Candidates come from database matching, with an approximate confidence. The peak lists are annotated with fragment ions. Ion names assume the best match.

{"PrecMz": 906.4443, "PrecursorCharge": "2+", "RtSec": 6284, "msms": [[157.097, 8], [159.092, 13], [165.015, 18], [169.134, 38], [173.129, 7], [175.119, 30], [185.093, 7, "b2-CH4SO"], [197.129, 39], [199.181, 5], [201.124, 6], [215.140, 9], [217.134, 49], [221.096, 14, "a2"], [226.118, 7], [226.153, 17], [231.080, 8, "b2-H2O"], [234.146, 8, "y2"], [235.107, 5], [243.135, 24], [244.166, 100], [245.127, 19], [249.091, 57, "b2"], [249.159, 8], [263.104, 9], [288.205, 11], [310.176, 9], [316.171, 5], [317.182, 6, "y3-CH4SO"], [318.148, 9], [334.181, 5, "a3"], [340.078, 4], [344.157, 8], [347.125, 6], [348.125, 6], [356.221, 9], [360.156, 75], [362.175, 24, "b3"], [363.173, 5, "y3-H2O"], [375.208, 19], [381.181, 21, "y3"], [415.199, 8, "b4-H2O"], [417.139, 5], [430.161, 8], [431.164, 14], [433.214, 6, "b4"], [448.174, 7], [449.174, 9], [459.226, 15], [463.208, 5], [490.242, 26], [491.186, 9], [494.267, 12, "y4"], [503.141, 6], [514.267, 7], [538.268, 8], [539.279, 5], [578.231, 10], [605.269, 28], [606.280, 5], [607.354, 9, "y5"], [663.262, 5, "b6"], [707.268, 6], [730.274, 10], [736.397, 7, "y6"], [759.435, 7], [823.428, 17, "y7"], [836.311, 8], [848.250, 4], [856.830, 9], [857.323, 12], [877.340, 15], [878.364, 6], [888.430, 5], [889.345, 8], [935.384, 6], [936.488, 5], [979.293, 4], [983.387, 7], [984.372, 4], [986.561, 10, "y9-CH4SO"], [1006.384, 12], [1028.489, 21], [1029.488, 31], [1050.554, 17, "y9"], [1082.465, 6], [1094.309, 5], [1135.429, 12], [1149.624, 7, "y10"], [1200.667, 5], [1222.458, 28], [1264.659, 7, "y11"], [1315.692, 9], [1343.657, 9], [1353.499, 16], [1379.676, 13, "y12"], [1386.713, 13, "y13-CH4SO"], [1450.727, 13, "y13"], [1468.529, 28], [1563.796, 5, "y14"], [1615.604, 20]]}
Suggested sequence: M(ox)TLADDVNLSELIM(ox)SK - almost certain
Modifications: oxidation on M1 and oxidation on M14
Molecular formula: C75H130N18O29S2
Precursor error: +2.6 ppm
Matched intensity: 22%
Backbone bonds with an ion: 12 of 15
From protein: AAA+ ATPase domain-containing protein (A0A8R2DKH8)
Location: 369-384
Taxon: Bombyx mori
Observed mass: 1810.874 Da

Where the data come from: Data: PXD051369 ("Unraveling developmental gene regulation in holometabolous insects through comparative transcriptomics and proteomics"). Source organism: Bombyx mori. Sample conditions: material: whole animal; time: pupa, day 3 post-pupation; stage: pupa. Enzyme used for proteolysis: trypsin. Run on Orbitrap Exploris 480, fragmented with HCD.